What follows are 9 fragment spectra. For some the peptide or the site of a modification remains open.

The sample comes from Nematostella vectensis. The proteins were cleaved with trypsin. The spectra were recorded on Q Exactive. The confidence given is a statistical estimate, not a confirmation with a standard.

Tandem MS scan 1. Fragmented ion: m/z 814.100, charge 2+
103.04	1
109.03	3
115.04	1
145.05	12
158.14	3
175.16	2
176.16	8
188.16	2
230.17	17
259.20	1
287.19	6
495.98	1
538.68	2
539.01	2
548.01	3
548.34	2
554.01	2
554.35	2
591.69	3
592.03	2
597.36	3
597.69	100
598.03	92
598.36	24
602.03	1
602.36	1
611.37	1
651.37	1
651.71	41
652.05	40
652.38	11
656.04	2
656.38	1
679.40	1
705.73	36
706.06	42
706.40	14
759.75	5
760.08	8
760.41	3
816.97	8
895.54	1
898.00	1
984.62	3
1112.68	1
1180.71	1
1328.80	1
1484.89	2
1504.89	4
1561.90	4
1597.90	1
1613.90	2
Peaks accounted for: nothing assigned
Proposed peptides: unidentified

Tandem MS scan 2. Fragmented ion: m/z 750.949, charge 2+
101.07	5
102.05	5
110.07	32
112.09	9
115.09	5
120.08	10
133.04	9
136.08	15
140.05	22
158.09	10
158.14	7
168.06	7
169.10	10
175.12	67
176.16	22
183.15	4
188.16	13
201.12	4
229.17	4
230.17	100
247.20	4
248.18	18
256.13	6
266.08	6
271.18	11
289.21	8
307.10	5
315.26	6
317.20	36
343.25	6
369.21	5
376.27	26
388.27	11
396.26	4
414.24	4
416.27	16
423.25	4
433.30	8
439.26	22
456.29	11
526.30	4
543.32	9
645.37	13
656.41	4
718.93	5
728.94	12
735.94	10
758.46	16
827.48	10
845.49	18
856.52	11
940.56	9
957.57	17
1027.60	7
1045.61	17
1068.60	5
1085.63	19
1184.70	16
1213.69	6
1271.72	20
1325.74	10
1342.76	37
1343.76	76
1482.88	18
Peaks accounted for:
175.12	y1 +R
456.29	y4 +PAL
543.32	y5 +S
656.41	y6 +L
856.52	y8 +LS
957.57	y9 +T
1085.63	y10 +Q
1184.70	y11 +V
317.20	b1 +[+229.1629]-S
416.27	b2 +V
645.37	b4 +QT
758.46	b5 +L
845.49	b6 +S
1045.61	b8 +LS
1213.69	b10 +PA
158.09	y1-NH3
271.18	y2-NH3
439.26	y4-NH3
526.30	y5-NH3
1068.60	y10-NH3
827.48	b6-H2O
940.56	b7-H2O
1027.60	b8-H2O
289.21	a1
388.27	a2
256.13	internal SPA
369.21	internal LSPA
101.07	immonium Q
112.09	immonium R-NH3
230.17	whole tag
Proposed peptides:
1) [+229.1629]-SVQTLSLSPALR | 0.99

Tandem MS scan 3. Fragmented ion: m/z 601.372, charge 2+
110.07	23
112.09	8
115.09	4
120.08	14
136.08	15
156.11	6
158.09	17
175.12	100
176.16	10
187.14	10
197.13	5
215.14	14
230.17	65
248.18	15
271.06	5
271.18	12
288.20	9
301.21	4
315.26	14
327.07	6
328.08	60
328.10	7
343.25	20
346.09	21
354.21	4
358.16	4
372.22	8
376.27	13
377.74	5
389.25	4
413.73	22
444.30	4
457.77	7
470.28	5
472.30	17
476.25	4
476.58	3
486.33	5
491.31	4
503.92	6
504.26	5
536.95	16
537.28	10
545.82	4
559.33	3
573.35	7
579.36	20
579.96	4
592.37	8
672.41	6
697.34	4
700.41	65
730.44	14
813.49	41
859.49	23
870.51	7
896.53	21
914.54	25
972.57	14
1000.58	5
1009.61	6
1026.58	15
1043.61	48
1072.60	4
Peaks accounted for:
175.12	y1 +R
288.20	y2 +L
389.25	y3 +T
301.21	y5++ +VL
730.44	y6 +E
859.49	y7 +E
343.25	b1 +[+229.1629]-L
472.30	b2 +E
700.41	b4 +EV
813.49	b5 +L
914.54	b6 +T
158.09	y1-NH3
271.18	y2-NH3
372.22	y3-NH3
896.53	b6-H2O
1009.61	b7-H2O
315.26	a1
444.30	a2
573.35	a3
672.41	a4
592.37	precursor-H2O++
187.14	internal LT-CO
197.13	internal LT-H2O
215.14	internal LT
358.16	internal EEV
112.09	immonium R-NH3
230.17	whole tag
Proposed peptides:
1) [+229.1629]-LEEVLTLR | 0.90

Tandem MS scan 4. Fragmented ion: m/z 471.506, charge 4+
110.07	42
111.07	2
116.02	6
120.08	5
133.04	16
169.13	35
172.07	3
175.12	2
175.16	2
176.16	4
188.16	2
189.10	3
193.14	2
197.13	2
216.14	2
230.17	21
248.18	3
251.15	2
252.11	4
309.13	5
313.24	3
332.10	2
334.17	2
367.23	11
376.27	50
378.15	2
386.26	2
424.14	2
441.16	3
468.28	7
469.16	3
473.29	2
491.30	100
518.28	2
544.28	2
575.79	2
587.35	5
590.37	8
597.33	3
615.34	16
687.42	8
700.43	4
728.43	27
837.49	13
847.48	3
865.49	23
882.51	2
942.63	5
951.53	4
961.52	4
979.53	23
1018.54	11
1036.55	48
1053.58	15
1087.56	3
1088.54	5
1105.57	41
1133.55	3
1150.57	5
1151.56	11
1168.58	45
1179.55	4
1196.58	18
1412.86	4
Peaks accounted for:
376.27	y1 +K[+229.1629]
491.30	y2 +D
590.37	y3 +V
687.42	y4 +P
367.23	b1 +[+229.1629]-H
468.28	b2 +T
615.34	b3 +F
728.43	b4 +L
865.49	b5 +H
979.53	b6 +N
1036.55	b7 +G
1196.58	b8 +C[+57.0215]
473.29	y2-H2O
597.33	b3-H2O
847.48	b5-H2O
961.52	b6-H2O
1179.55	b8-NH3
587.35	a3
700.43	a4
837.49	a5
951.53	a6
1168.58	a8
169.13	internal PV-CO
172.07	internal NG
197.13	internal PV
251.15	internal LH
252.11	internal HN
309.13	internal HNG
332.10	internal NGC[+57.0215]
469.16	internal HNGC[+57.0215]
110.07	immonium H
120.08	immonium F
133.04	immonium C(cam)
230.17	whole tag
111.07	immonium H isotope
Proposed peptides:
1) [+229.1629]-HTFLHNGC[+57.0215]PVDK[+229.1629] | 0.99

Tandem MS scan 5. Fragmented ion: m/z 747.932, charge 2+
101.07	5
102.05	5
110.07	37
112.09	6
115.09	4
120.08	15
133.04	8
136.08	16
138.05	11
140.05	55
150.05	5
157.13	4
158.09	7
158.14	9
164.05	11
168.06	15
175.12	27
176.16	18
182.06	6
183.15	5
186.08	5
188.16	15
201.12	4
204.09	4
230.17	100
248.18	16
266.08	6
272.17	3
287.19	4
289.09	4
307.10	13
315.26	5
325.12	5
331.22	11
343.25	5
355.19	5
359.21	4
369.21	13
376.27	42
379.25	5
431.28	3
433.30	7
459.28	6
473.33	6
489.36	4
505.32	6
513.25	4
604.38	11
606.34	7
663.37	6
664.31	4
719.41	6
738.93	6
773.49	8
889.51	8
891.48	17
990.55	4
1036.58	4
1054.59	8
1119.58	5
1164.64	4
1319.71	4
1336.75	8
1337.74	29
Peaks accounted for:
376.27	y1 +K[+229.1629]
505.32	y2 +E
604.38	y3 +V
719.41	y4 +D
889.51	y6 +GL
1036.58	y7 +F
1164.64	y9 +GA
331.22	b1 +[+229.1629]-T
459.28	b3 +GA
606.34	b4 +F
663.37	b5 +G
891.48	b7 +LD
990.55	b8 +V
1119.58	b9 +E
431.28	a3
738.93	precursor-H2O++
102.05	immonium E
120.08	immonium F
230.17	whole tag
Proposed peptides:
1) [+229.1629]-TGAFGLDVEK[+229.1629] | 0.98

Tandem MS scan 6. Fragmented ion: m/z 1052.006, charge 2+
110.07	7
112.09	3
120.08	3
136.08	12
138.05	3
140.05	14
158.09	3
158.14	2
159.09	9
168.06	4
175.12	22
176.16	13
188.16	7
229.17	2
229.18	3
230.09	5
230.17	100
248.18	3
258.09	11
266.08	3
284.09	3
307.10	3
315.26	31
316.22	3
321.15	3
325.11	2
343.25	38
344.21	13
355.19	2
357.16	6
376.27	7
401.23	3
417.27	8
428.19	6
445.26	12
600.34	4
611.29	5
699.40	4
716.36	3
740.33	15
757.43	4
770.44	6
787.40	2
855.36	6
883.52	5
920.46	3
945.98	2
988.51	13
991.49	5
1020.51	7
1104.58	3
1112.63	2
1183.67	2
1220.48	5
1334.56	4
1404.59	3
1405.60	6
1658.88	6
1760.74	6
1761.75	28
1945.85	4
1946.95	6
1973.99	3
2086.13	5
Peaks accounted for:
175.12	y1 +R
611.29	y4 +SWY
740.33	y5 +E
855.36	y6 +D
1220.48	y9 +YSD
1404.59	y11 +AI
1760.74	y14 +PC[+57.0215]V
343.25	b1 +[+229.1629]-L
600.34	b3 +PC[+57.0215]
699.40	b4 +V
770.44	b5 +A
883.52	b6 +I
158.09	y1-NH3
321.15	y2-NH3
315.26	a1
357.16	internal PC[+57.0215]V
428.19	internal PC[+57.0215]VA
112.09	immonium R-NH3
136.08	immonium Y
159.09	immonium W
230.17	whole tag
Proposed peptides:
1) [+229.1629]-LPC[+57.0215]VAIYSDDESWYR | 0.99

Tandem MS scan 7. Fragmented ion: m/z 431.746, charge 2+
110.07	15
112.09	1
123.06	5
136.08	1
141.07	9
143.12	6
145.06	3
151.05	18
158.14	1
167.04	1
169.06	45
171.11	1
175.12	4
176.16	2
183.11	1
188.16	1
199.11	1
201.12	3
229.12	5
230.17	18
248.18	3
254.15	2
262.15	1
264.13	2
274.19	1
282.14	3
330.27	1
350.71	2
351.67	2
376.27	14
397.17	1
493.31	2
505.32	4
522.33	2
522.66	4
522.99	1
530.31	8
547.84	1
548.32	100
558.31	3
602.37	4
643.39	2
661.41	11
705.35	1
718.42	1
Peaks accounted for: nothing assigned
Proposed peptides: no peptide assigned

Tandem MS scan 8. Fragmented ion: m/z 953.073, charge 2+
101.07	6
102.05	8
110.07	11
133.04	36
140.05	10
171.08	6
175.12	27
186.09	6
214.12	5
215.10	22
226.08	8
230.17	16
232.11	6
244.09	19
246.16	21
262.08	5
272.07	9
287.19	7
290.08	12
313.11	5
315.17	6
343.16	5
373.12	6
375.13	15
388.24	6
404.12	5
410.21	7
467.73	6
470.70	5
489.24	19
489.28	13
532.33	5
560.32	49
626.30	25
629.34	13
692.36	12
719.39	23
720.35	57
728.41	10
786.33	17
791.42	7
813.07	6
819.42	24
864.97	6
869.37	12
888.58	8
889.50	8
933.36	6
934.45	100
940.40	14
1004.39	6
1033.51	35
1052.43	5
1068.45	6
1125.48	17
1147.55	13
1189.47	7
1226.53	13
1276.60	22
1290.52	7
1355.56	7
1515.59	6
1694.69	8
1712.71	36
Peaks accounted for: nothing assigned
Proposed peptides: no reliable match

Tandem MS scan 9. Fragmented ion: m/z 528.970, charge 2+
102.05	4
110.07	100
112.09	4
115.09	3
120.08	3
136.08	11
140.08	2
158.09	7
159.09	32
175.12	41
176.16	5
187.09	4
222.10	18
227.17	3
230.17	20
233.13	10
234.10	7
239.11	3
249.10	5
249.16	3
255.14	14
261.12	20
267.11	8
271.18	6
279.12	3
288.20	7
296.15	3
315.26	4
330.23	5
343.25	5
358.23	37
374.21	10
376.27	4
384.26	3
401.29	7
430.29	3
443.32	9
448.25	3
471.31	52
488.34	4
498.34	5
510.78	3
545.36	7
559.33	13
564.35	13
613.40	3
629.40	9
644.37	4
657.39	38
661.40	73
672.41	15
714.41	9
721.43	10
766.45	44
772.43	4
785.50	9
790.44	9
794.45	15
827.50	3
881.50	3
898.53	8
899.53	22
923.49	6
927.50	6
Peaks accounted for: nothing assigned
Proposed peptides: no confident match